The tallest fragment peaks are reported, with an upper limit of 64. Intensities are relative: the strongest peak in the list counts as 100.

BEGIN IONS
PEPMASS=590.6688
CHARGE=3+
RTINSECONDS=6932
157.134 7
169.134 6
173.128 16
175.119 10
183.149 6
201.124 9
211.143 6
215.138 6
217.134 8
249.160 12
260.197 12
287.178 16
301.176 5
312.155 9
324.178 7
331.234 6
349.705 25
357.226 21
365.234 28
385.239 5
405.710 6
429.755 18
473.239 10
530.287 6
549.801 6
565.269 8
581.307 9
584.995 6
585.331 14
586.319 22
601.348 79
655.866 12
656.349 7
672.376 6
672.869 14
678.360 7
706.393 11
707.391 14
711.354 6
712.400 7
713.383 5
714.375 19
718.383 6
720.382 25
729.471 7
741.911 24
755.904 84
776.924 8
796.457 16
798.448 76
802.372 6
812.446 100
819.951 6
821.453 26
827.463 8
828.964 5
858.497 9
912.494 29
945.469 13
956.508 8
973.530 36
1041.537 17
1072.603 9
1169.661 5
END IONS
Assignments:
y2 +LK	260.197
y3 +A	331.234
y6 +IRE	729.471
y6^2+	365.234
y7 +E	858.497
y7^2+	429.755
y8 +D	973.530
y9 +V	1072.603
y10 +P	1169.661
y10^2+	585.331
y12^2+ +PF	707.391
b2 +SL	201.124
b3 +R	357.226
b5 +PF	601.348
b5^2+	301.176
b6^2+ +P	349.705
b8 +VD	912.494
b9 +E	1041.537
b11^2+ +IR	655.866
b12^2+ +E	720.382
b13^2+ +A	755.904
b14^2+ +L	812.446
y8-17	956.508
y13-17^2+	776.924
a2	173.128
precursor-17^3+	584.995
int PVD	312.155
Rank 1: SLRPFPVDEIREALK (very high)
PTMs: none
Calculated mass: 1768.9836 Da
Precursor mass error: +0.6 ppm
Matched intensity: 59%
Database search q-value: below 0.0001
Protein: Ferredoxin oxidoreductase alpha subunit (forA2, O67229)
Precursor neutral mass: 1768.985 Da
Residues the ladder does not order: S1-L2, P4-F5, I10-R11

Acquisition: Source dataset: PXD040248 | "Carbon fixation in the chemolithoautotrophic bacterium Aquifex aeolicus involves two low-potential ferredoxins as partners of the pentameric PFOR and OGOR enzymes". The sample was sourced from Aquifex aeolicus. The sample: strain: VF5; material: cells; medium: SME mineral medium with H2/CO2 and thiosulfate; time: late exponential phase; extract: soluble fraction. Digestion enzyme: trypsin. Instrument used: Q Exactive. Fragmentation used: HCD.